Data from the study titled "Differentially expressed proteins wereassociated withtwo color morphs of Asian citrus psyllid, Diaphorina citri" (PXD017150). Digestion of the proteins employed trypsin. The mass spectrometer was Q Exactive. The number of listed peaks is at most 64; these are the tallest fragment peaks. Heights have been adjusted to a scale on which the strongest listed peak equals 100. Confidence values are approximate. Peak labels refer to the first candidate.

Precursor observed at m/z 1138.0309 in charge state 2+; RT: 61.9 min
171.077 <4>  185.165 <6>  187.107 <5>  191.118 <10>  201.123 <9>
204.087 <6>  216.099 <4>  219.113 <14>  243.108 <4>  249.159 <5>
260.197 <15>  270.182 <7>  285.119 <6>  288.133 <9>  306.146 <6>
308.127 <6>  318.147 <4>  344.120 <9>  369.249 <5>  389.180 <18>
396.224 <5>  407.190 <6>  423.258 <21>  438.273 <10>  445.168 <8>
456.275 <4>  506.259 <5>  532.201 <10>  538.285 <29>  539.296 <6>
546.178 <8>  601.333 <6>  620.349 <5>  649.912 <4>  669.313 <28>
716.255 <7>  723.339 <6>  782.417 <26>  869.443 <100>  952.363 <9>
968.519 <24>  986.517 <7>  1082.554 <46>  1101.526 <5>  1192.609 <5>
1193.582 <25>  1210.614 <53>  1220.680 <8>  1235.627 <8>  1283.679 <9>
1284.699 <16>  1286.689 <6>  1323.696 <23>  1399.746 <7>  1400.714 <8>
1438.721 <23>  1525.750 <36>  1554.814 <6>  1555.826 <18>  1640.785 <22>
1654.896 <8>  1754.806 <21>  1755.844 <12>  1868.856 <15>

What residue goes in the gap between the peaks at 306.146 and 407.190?
Gap of 101.044 observed, consistent with residue mass 101.048 for threonine (T).

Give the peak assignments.
m/z 187.107: int(VS)
m/z 191.118: a2
m/z 201.123: int(SL)
m/z 216.099: int(TN)
m/z 219.113: b2
m/z 243.108: int(QN)
m/z 260.197: y2
m/z 288.133: b3-18
m/z 306.146: b3
m/z 344.120: int(NND)
m/z 389.180: b4-18
m/z 407.190: b4
m/z 423.258: y3
m/z 445.168: int(TNND)
m/z 538.285: y4
m/z 782.417: y6
m/z 869.443: y7
m/z 952.363: b9
m/z 968.519: y8
m/z 1082.554: y9
m/z 1192.609: y10-18
m/z 1193.582: y10-17
m/z 1210.614: y10
m/z 1323.696: y11
m/z 1438.721: y12
m/z 1525.750: y13
m/z 1640.785: y14
m/z 1754.806: y15
m/z 1868.856: y16

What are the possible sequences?
FASTNNDSDIQNVSLMDYIK
Probability: 0.99

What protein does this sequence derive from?
Heat shock protein 83 (LOC103514323, A0A1S3D9T9), residues 420 to 439.